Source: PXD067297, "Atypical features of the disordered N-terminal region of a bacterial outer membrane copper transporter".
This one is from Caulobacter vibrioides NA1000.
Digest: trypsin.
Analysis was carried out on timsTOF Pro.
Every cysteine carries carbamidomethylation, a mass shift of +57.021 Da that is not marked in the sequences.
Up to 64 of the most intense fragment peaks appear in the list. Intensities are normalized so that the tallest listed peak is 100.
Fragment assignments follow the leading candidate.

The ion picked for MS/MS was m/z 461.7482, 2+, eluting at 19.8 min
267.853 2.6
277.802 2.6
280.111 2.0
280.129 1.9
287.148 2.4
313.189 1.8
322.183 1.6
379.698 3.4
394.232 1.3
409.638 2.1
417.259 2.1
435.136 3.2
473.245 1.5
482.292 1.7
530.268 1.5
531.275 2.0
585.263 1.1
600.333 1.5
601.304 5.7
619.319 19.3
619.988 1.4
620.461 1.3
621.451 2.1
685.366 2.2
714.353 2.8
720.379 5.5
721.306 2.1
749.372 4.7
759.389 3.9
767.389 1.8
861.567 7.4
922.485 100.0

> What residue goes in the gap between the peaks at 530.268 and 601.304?
The step is 71.036; alanine (A) has residue mass 71.037 and matches it.

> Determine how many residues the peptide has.
7 residues in total.

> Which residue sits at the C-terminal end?
R (arginine).

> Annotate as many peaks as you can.
y(2) = 322.18 | y(5) = 619.32 | b(4) = 530.27 | b(5) = 601.30 | y(6)-NH3++ = 379.70 | b(2)-NH3 = 287.15 | parent = 922.49

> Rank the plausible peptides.
FRPEAFR (probable)

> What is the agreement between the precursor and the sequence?
Taking 461.7483 as the calculated m/z, the error equals -0.3 ppm.

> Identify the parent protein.
Diacylglycerol kinase related protein (CCNA_03670, A0A0H3CCS9), residues 271 to 277.

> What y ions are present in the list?
y2 and y5.

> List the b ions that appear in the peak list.
b4 and b5.